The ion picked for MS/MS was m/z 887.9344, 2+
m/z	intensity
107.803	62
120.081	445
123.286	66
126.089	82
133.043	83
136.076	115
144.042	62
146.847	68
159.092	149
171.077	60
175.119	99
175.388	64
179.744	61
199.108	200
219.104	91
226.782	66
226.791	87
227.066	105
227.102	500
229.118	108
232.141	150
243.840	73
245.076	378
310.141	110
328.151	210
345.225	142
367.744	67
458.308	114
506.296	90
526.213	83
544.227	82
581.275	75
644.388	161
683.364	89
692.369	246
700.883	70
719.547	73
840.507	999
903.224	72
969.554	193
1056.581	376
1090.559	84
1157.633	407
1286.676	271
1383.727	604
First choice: EDFPETSEPVWILGR
Probability correct: 99%
Modified residues: none; Chemical formula: C81H119N19O26; Theoretical neutral mass: 1773.8574 Da; Precursor error: -1.8 ppm; Explained intensity: 77%; Species: Homo sapiens; Precursor neutral mass: 1773.854 Da; Specificity: one end was not made by the enzyme; Order not fixed by the main ion series: E1-D2, P9-V10
Peak assignments:
120.081 F immonium
159.092 W immonium
175.119 y1
199.108 internal PE-CO
227.066 b2-H2O
227.102 internal PE
232.141 y2
245.076 b2
310.141 internal PET-H2O
328.151 internal PET
345.225 y3
458.308 y4
544.227 internal PETSE
644.388 y5
683.364 y12-H2O++
692.369 y12++
840.507 y7
969.554 y8
1056.581 y9
1157.633 y10
1286.676 y11
1383.727 y12

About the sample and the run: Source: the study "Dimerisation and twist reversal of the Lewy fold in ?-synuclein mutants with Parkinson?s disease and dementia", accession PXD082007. Species sampled: Homo sapiens. Recorded for this sample: material: brain; extract: sarkosyl-insoluble fraction; clinical group: Parkinson's disease; method: label-free LC-MS/MS, Q Exactive Plus. The proteins had been digested by trypsin. Acquired with HCD fragmentation.